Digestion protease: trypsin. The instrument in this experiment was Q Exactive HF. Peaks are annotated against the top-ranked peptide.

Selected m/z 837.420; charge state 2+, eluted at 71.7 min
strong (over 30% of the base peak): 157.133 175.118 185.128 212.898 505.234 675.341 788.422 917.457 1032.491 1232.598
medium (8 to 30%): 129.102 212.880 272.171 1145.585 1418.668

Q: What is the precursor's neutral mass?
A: Applying (m/z − 1.00728) × 2 yields 1672.825 Da.

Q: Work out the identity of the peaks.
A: y1 175.118, y4 505.234, y6 675.341, y7 788.422, y8 917.457, y9 1032.491, y10 1145.585, y11 1232.598, y13 1418.668, b2 185.128, a2 157.133

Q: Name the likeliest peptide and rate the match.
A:
  IAAGESLDELGLSQDR (99%)

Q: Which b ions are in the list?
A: b2.

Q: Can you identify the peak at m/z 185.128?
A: mz=185.128; ion=b2; description=the first 2 residues (IA), charge 1+

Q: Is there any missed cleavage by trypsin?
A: No.

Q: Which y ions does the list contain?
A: y1, y4, y6, y7, y8, y9, y10, y11 and y13.